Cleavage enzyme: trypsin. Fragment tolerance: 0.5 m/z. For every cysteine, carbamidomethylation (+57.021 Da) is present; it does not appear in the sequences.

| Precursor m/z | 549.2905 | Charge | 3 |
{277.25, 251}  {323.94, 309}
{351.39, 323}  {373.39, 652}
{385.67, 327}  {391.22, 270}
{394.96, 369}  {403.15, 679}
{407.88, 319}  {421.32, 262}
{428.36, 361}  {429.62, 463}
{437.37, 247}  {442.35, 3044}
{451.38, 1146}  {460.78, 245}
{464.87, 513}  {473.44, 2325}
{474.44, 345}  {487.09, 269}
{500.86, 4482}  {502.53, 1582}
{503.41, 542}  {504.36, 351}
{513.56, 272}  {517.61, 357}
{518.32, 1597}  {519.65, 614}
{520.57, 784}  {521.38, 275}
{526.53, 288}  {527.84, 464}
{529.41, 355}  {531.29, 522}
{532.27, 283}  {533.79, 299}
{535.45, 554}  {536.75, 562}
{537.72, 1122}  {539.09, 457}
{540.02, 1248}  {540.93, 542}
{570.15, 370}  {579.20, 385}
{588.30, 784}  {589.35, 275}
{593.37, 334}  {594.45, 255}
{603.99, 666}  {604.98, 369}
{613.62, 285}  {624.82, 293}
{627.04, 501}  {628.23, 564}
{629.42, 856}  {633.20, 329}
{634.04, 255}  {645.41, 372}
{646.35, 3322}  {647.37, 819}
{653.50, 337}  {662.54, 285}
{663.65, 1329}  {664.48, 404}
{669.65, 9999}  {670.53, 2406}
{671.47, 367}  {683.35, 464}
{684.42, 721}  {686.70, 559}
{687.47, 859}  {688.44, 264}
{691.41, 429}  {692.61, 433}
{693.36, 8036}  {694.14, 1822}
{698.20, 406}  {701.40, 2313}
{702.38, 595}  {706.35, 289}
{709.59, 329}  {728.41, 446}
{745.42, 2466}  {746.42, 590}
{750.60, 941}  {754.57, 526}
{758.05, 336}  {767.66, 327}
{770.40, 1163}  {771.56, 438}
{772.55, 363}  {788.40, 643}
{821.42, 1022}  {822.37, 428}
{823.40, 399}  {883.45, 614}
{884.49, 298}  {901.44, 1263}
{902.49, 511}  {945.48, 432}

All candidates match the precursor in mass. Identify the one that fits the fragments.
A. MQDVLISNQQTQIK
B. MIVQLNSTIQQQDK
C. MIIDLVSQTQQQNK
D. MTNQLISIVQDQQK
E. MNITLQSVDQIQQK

Selected: D, MTNQLISIVQDQQK.

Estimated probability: 99%
Annotated peaks: 442.35 b8-H2O++, 451.38 b8++, 473.44 y8++, 500.86 b9++, 518.32 y4, 588.30 b5, 589.35 b5 isotope, 629.42 y5-NH3, 646.35 y5, 647.37 y5 isotope, 701.40 b6, 702.38 b6 isotope, 745.42 y6, 746.42 y6 isotope, 750.60 b13++, 770.40 b7-H2O, 771.56 b7-H2O isotope, 788.40 b7, 901.44 b8, 902.49 b8 isotope, 945.48 y8